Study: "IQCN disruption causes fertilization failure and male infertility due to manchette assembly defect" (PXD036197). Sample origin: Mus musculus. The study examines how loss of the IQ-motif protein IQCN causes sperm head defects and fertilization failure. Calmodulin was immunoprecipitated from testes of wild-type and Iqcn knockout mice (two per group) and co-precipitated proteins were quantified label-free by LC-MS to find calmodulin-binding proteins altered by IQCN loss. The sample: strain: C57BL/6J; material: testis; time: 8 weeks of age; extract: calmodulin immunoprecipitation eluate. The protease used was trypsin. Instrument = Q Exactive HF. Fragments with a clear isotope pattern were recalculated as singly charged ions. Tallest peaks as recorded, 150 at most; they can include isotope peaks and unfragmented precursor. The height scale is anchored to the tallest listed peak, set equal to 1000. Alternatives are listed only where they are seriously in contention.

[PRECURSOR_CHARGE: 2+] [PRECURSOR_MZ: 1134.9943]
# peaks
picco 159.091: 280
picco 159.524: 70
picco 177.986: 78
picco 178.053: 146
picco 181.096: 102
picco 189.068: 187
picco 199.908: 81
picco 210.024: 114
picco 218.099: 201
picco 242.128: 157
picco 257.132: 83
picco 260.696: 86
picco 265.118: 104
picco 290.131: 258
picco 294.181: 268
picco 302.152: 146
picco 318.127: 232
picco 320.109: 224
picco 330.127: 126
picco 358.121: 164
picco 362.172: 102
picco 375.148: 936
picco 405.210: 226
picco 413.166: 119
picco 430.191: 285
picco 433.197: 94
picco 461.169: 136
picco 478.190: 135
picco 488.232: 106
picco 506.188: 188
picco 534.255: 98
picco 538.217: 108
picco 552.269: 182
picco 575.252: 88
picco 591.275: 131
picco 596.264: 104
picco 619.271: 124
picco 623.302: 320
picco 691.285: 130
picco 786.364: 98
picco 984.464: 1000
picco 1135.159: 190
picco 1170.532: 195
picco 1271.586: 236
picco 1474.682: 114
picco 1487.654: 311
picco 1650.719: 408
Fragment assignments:
m/z 984.464: y8
m/z 375.148: b3
m/z 1650.719: y14
m/z 623.302: y5
m/z 1487.654: y13
m/z 159.091: immonium W
m/z 294.181: y2
m/z 290.131: a2
m/z 1271.586: y11
m/z 318.127: b2
m/z 405.210: y3-H2O
m/z 320.109: internal MGM
m/z 1170.532: y10
m/z 506.188: b4
m/z 189.068: internal MG
m/z 552.269: y4
m/z 302.152: internal GMI
m/z 478.190: a4
m/z 591.275: a5
m/z 330.127: internal AEE
m/z 619.271: b5
m/z 265.118: internal YT
m/z 362.172: internal PTY
m/z 534.255: y4-H2O
m/z 786.364: y6
m/z 433.197: internal MGMI
Ranked matches: {"WMGMIYTDTGEPTYAEEFK": "99%"}
Modifications: none
Molecular formula: C103H145N21O33S2
Theoretical neutral mass: 2267.9755 Da
Mass error: -0.6 ppm
Cleavages seen: 12 of 18
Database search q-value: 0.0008
Precursor neutral mass: 2267.974 Da
Order taken from the database: W1-M2, T7-D8, G10-E11, P12-T13, F18-K19